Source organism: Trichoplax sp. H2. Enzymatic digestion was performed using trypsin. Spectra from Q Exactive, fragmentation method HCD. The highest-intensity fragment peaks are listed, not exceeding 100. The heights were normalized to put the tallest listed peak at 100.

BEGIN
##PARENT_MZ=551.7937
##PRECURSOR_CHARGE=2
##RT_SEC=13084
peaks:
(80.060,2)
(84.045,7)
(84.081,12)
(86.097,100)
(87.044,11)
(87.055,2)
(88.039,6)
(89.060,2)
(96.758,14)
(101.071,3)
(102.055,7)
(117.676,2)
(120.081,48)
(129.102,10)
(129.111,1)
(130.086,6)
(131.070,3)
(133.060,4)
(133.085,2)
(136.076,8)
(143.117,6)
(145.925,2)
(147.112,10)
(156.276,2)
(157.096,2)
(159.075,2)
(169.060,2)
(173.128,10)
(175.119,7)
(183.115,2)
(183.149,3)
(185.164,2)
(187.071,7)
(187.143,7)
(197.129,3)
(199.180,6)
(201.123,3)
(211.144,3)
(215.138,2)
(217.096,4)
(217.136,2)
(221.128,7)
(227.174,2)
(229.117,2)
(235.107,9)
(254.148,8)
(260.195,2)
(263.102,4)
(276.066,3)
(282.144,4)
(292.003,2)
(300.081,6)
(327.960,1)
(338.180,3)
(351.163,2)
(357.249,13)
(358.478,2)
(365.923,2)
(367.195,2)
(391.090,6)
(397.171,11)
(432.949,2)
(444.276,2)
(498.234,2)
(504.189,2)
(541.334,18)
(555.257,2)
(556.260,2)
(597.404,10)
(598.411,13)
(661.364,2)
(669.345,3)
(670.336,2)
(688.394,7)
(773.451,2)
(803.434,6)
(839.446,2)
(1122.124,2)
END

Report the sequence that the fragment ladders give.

The precursor ion (m/z 551.7937, charge 2+) has a neutral mass of 1101.573 Da.

Series: y; read from: C-terminus; start: water plus a proton (19.018):
y1 147.112: +128.094 = K
y2 260.195: +113.083 = L/I
y3 357.249: +97.054 = P
y4 444.276: +87.027 = S
y5 541.334: +97.058 = P
y6 688.394: +147.060 = F
y7 803.434: +115.040 = D
Spacing between the final y ion and MH+: 299.15 = a gap that fits L/I + W (order open)

So far the sequence reads (299.15 Da)DFPSPLK, with masses in place of the unread parts. I and L are not distinguished.

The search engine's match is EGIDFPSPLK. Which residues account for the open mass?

EGI weighs 299.148, for the gap of 299.15.
Whole peptide: calculated 1101.571 Da, measured 1101.573.

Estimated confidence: very strong, 99%
Fragment annotation: 84.05 (imm E-H2O), 84.08 (imm K-NH3), 86.10 (imm L/I), 88.04 (imm D), 102.06 (a(1)), 120.08 (imm F), 129.10 (y(1)-H2O), 130.09 (y(1)-NH3), 147.11 (y(1)), 159.08 (a(2)), 169.06 (b(2)-H2O), 183.15 (int(PL-CO)), 187.07 (b(2)), 201.12 (int(ID-CO)), 211.14 (int(PL)), 229.12 (int(ID)), 235.11 (int(DF-CO)), 260.20 (y(2)), 263.10 (int(DF)), 282.14 (b(3)-H2O), 357.25 (y(3)), 397.17 (b(4)-H2O), 444.28 (y(4)), 541.33 (y(5)), 688.39 (y(6)), 803.43 (y(7))